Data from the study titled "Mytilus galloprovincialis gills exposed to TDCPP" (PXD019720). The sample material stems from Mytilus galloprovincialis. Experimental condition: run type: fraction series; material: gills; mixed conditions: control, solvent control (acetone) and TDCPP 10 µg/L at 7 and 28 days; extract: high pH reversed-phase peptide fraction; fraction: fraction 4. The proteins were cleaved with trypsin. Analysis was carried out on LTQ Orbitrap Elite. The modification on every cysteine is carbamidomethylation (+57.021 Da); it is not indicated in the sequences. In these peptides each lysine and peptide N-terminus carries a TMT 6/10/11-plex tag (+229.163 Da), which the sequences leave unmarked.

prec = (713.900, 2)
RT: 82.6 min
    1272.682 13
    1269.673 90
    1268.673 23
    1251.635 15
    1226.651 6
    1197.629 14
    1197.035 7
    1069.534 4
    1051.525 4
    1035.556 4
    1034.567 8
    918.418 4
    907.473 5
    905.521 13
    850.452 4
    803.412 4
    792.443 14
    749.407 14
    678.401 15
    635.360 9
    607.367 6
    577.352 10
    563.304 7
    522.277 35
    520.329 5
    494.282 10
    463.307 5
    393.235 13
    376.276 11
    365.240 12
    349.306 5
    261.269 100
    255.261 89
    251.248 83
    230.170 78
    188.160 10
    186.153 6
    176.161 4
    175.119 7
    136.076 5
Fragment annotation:
136.076 → Imm-Y
230.170 → cleaved tag
365.240 → a1
376.276 → y1
393.235 → b1
463.307 → y2
494.282 → a2
520.329 → y3
522.277 → b2
577.352 → y4
607.367 → a3
635.360 → b3
678.401 → y5
749.407 → b4
792.443 → y6
850.452 → b5
905.521 → y7
907.473 → b6
1034.567 → y8
1051.525 → b8
Ranking:
* YELNTGGSK | 0.99
Mods: only the fixed ones
Molecular formula: C57[13C]8H105N13[15N]2O20
Intensity explained: 36%
Protein match: Uncharacterized protein (MGAL_10B040692, A0A8B6FAY2)
Protein positions: 9-17
Protein's organism: Mytilus galloprovincialis
Precursor neutral mass: 1425.785 Da
Residues the ladder does not order: none